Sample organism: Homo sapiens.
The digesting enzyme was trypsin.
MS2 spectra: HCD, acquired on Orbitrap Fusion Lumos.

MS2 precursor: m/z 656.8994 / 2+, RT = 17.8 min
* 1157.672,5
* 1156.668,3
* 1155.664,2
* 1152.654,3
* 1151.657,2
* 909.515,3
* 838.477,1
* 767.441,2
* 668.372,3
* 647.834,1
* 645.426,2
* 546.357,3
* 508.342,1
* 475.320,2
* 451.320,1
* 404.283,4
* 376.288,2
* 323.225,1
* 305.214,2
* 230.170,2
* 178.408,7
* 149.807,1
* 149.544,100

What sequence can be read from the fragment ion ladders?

For precursor m/z 656.8994 and charge 2+: neutral mass 1311.784 Da.

Starting from water plus a proton (19.018), the y series reads from the C-terminus:
y1 451.320: +432.302 = K(+304.21)
y2 508.342: +57.022 = G
y3 668.372: +160.030 = C(+57.02)
y4 767.441: +99.069 = V
y5 838.477: +71.036 = A
y6 909.515: +71.038 = A
Beyond the last y ion, up to the whole peptide (MH+): 403.28 = V with the terminal +304.21

b ladder (N-terminus first), start = proton (1.007):
b1 404.283: +403.276 = V with the terminal +304.21
b2 475.320: +71.037 = A
b3 546.357: +71.037 = A
b4 645.426: +99.069 = V
Last b ion to MH+ minus water: 649.35 = a gap that this step does not resolve

So the match is [TMTpro]-VAAVC[Carbamidomethyl]GK[TMTpro], and its mass works out to 1311.783 Da.

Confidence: 0.99
Annotated peaks: 404.28 [b1] | 909.52 [y6] | 668.37 [y3] | 546.36 [b3] | 645.43 [b4] | 475.32 [b2] | 305.21 [tag ion] | 767.44 [y4] | 376.29 [a1] | 451.32 [y1] | 838.48 [y5] | 508.34 [y2]